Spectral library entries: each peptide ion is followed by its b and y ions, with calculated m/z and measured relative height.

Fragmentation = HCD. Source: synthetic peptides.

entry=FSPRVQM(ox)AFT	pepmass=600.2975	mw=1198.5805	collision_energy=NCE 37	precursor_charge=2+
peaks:
715.389 = 100 b6
933.461 = 94 b8
235.108 = 94 b2
267.134 = 59 y2
862.424 = 56 b7
358.198 = 50 b6^2+
120.066 = 50 y1
431.716 = 47 b7^2+
488.262 = 35 b4
965.487 = 32 y8
587.330 = 21 b5
1052.519 = 16 y9
1080.530 = 4 b9

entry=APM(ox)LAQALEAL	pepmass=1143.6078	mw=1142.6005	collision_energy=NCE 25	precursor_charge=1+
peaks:
941.476 = 100 b9
1012.513 = 91 b10
812.433 = 77 b8
699.349 = 76 b7
628.312 = 59 b6
500.254 = 35 b5
429.217 = 29 b4
644.361 = 15 y6
715.398 = 5 y7
1072.571 = 4 y10
316.133 = 3 b3
975.518 = 3 y9
445.266 = 1 y4
516.303 = 1 y5
169.097 = 1 b2

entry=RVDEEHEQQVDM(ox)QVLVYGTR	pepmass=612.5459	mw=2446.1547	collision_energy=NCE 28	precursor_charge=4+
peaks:
708.404 = 100 y6
820.852 = 63 b13^2+
595.320 = 57 y5
683.305 = 49 b11^2+
496.251 = 47 y4
756.823 = 35 b12^2+
870.386 = 29 b14^2+
504.884 = 25 b12^3+
625.792 = 23 b10^2+
576.257 = 17 b9^2+
333.188 = 13 y3
547.570 = 12 b13^3+
766.348 = 11 b6
807.472 = 10 y7
580.593 = 8 b14^3+
926.928 = 7 b15^2+
606.965 = 6 y15^3+
512.228 = 5 b8^2+
455.872 = 5 b11^3+
371.204 = 2 b3
629.289 = 2 b5
354.706 = 2 y6^2+
1023.449 = 2 b8

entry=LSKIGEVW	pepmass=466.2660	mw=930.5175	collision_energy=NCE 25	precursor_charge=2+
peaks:
205.097 = 100 y1
727.435 = 79 b7
818.441 = 77 y7
731.409 = 42 y6
628.366 = 24 b6
304.166 = 19 y2
201.123 = 15 b2
442.302 = 9 b4
329.218 = 6 b3
603.314 = 6 y5
499.324 = 5 b5
364.221 = 3 b7^2+
490.230 = 2 y4
314.687 = 1 b6^2+
433.208 = 1 y3

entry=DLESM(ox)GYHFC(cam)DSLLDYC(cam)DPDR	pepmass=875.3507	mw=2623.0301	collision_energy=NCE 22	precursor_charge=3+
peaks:
940.346 = 100 y7
1053.431 = 65 y8
1133.946 = 57 y18^2+
786.311 = 54 b13^2+
729.769 = 45 b12^2+
1198.467 = 44 y19^2+
900.366 = 42 b15^2+
825.320 = 41 y6
662.256 = 34 y5
229.118 = 29 b2
842.853 = 28 b14^2+
527.219 = 27 y8^2+
387.199 = 22 y3
502.226 = 18 y4
1458.530 = 15 b12
1166.515 = 14 y9
1090.430 = 13 y17^2+
1016.912 = 8 y16^2+
981.898 = 6 b16^2+
413.163 = 6 y6^2+
175.119 = 6 y1
358.161 = 6 b3
583.761 = 6 y9^2+
1571.614 = 6 b13
1253.547 = 5 y10

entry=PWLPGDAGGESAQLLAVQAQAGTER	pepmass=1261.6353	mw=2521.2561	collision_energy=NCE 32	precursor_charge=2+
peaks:
284.139 = 100 b2
1063.527 = 83 y22^2+
1030.528 = 54 y10
860.422 = 41 y8
1143.612 = 36 y11
1256.696 = 32 y12
959.490 = 31 y9
397.223 = 28 b3
1542.823 = 23 y15
1455.791 = 18 y14
732.363 = 17 y7
533.268 = 16 y5
1384.754 = 15 y13
1120.069 = 15 y23^2+
462.231 = 14 y4
1785.909 = 13 y18
1856.946 = 9 y19
661.326 = 7 y6
175.119 = 6 y1
1266.575 = 6 b13
405.209 = 5 y3

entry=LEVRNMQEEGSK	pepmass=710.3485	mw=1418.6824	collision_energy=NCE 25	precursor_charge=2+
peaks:
589.285 = 100 y10^2+
420.209 = 30 y4
291.166 = 29 y3
1129.531 = 29 b9
1000.488 = 19 b8
147.113 = 14 y1
871.445 = 13 b7
1273.584 = 12 b11
1186.552 = 6 b10
234.145 = 6 y2
549.251 = 6 y5
243.134 = 4 b2

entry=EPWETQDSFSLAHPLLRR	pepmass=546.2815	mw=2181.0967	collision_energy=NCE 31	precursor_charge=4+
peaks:
531.830 = 100 y9^2+
605.364 = 48 y10^2+
706.394 = 43 y12^2+
648.880 = 33 y11^2+
431.772 = 26 y7^2+
488.314 = 24 y8^2+
396.254 = 12 y6^2+
175.119 = 8 y1
654.441 = 8 y5
327.724 = 7 y5^2+
820.947 = 6 y14^2+
770.423 = 6 y13^2+
354.889 = 5 y9^3+
885.468 = 4 y15^2+
643.272 = 3 b5
413.182 = 3 b3
886.358 = 3 b7
403.912 = 3 y10^3+
973.390 = 2 b8
542.225 = 2 b4
325.879 = 2 y8^3+
547.634 = 1 y14^3+
791.500 = 1 y6
264.505 = 1 y6^3+
227.103 = 1 b2

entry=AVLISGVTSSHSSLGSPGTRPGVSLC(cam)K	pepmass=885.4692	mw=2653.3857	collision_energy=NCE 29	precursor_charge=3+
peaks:
1129.563 = 100 y23^2+
284.197 = 80 b3
171.113 = 37 b2
1008.002 = 35 y20^2+
1086.047 = 33 y22^2+
1186.105 = 32 y24^2+
1242.647 = 21 y25^2+
957.479 = 19 y19^2+
1171.625 = 12 y11
1057.537 = 12 y21^2+
870.446 = 11 y17^2+
397.281 = 8 b4
913.963 = 8 y18^2+
1315.679 = 8 y13
801.917 = 7 y16^2+
586.316 = 6 y11^2+
307.143 = 5 y2
484.313 = 4 b5
541.334 = 4 b6
147.113 = 4 y1
760.402 = 4 y7
1602.827 = 4 y16
1515.795 = 4 y15
507.260 = 3 y4
948.003 = 3 b20^2+
714.885 = 3 y14^2+
658.343 = 2 y13^2+
758.401 = 2 y15^2+
640.403 = 2 b7

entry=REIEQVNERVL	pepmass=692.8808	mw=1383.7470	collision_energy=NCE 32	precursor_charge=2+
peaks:
577.799 = 100 b9^2+
387.271 = 36 y3
528.278 = 34 b4
998.490 = 33 b8
755.405 = 32 b6
857.484 = 32 y7
1228.653 = 26 y10
869.448 = 26 b7
1099.611 = 25 y9
656.336 = 25 b5
627.333 = 24 b10^2+
986.527 = 15 y8
231.170 = 12 y2
286.151 = 10 b2
630.357 = 9 y5
399.235 = 8 b3
729.425 = 7 y6
516.314 = 5 y4
132.102 = 3 y1
499.749 = 3 b8^2+
435.227 = 2 b7^2+

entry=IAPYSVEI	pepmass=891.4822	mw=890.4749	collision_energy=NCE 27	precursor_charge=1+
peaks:
707.361 = 100 y6
631.345 = 13 b6
760.388 = 11 b7
282.181 = 10 b3
778.398 = 6 y7
445.245 = 6 b4
532.277 = 6 b5
261.145 = 3 y2
185.128 = 2 b2

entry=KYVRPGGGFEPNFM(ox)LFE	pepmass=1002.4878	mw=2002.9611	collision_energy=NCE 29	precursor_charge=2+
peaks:
798.885 = 100 b14^2+
855.427 = 77 b15^2+
1091.563 = 70 b10
928.961 = 47 b16^2+
725.367 = 46 b13^2+
547.335 = 25 b4
913.412 = 20 y7
295.129 = 19 y2
651.833 = 14 b12^2+
1302.659 = 13 b12
962.521 = 11 b9
555.248 = 8 y4
1449.727 = 6 b13
815.452 = 6 b8
148.060 = 3 y1
391.234 = 3 b3
1188.616 = 3 b11
938.440 = 3 y16^2+
546.285 = 3 b10^2+
292.166 = 2 b2
594.812 = 1 b11^2+
1042.455 = 1 y8

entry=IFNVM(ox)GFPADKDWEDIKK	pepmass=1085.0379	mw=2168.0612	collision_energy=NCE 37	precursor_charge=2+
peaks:
375.203 = 100 b3
1344.679 = 67 y11
261.160 = 61 b2
275.208 = 34 y2
818.441 = 33 y6
1061.563 = 23 y8
388.292 = 20 y3
147.113 = 15 y1
503.319 = 15 y4
1548.769 = 14 y13
933.468 = 13 y7
474.271 = 11 b4
672.843 = 10 y11^2+
1176.589 = 9 y9
632.361 = 8 y5
1491.748 = 8 y12
774.888 = 7 y13^2+